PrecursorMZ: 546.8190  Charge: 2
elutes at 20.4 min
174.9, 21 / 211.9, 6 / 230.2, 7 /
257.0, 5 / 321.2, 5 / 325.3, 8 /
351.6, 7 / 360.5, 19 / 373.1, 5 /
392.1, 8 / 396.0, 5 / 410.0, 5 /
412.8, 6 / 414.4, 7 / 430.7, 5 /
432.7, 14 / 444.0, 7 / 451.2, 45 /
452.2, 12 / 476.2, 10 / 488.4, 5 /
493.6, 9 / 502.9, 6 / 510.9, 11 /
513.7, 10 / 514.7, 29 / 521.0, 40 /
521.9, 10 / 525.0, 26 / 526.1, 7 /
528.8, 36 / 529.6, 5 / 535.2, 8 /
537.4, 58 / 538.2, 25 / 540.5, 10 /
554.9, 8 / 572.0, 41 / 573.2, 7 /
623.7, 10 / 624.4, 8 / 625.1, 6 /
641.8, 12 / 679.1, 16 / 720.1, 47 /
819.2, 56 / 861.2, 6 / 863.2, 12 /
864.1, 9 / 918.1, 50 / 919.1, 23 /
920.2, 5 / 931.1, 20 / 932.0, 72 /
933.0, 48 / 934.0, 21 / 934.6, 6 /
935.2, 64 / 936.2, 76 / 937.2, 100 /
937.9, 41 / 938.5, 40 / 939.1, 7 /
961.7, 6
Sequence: [+304.2071]-SEQAVVR
P(correct): 98%
Modifications: a TMTpro tag on the N-terminus
Precursor mass error: -2.3 ppm
Order not shown by the fragments: none
Peak assignments: 537.4 is precursor-H2O++ | 819.2 is b5 | 918.1 is b6 | 720.1 is b4 | 572.0 is y5 | 521.0 is b2 | 919.1 is b6 iso1 | 174.9 is y1 | 521.9 is b2 iso1 | 392.1 is b1 | 573.2 is y5 iso1 | 444.0 is y4 | 502.9 is b2-H2O | 257.0 is y2-NH3 | 373.1 is y3

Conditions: Organism of origin: Bacillus phage SPO1. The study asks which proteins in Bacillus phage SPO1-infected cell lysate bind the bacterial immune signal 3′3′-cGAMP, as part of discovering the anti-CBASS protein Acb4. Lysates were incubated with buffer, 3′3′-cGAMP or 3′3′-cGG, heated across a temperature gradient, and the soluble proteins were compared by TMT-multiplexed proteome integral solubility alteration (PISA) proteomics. The enzyme used for digestion was trypsin. MS2 spectra: CID, acquired on Orbitrap Eclipse. Fragment masses are of low resolution, good to about 0.5 m/z.